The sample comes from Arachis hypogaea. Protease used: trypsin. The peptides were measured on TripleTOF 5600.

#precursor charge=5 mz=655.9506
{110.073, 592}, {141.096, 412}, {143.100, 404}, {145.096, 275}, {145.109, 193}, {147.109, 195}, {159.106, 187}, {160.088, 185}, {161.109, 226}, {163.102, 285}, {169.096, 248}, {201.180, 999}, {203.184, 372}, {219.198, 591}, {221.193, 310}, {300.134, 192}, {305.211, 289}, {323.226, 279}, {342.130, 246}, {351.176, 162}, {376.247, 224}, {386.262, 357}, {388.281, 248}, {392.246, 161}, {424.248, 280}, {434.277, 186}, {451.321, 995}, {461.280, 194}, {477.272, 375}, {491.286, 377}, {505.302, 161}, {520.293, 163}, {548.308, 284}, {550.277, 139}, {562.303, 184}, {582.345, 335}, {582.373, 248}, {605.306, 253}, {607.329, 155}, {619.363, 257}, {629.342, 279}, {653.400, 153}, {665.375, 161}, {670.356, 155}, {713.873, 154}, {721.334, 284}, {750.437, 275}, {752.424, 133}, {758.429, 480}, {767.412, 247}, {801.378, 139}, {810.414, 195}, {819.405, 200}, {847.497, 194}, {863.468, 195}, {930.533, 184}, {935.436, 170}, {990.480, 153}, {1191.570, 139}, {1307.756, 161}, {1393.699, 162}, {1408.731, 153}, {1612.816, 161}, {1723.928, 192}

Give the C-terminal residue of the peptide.
Residue: lysine (K).

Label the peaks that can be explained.
451.321 y_1 +K(+304.21)
653.400 y_3 +AM
750.437 y_4 +P
847.497 y_5 +P
424.248 y_5++
376.247 b_1 +(+304.21)-A
491.286 b_2 +D
721.334 b_4 +DD
670.356 b_7++ +K(+304.21)GE
767.412 b_13+++
810.414 b_14+++ +E
305.211 cleaved tag

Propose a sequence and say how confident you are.
* (+304.21)-ADDDK(+304.21)GEVENK(+304.21)ADEPPAMK(+304.21)	near certain, 99%

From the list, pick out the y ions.
y1, y3, y4 and y5.

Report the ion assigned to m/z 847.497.
m/z 847.497, ion y_5, the last 5 residues (PPAMK), charge 1+.

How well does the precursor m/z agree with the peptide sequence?
Against the calculated m/z of 655.9558, the error is -7.9 ppm.

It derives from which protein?
THUMP domain-containing protein (Ahy_A05g024750, A0A445D7C4), residues 180 to 198 (shared; other genes: 1).